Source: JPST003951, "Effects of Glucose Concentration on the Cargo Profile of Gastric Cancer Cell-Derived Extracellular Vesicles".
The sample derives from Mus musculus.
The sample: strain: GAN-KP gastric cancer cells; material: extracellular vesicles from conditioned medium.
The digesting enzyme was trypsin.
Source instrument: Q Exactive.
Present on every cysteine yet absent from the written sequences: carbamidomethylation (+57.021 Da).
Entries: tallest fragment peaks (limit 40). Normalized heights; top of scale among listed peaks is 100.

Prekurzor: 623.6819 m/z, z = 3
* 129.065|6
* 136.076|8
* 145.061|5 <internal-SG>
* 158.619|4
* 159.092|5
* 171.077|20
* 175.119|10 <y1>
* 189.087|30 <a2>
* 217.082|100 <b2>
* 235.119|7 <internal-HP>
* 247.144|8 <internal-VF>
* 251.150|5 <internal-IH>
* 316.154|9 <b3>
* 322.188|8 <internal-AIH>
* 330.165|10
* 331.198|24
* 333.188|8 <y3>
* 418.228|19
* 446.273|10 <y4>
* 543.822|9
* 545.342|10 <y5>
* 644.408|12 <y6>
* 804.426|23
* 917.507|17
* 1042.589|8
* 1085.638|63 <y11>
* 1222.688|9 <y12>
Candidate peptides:
1) TDVFAIHPTSGVVVLTGR | near certain
Molecular formula: C84H137N23O25
Calculated mass: 1868.0156 Da
Mass error: +4.4 ppm
Matched intensity: 66%
Bonds covered: 9 of 17
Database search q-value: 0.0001
Protein match: FAT atypical cadherin 1 (Fat1, A0A1L1SQU7)
Taxon: Mus musculus
Order taken from the database: T1-D2, F4-I6, P8-V12, T16-G17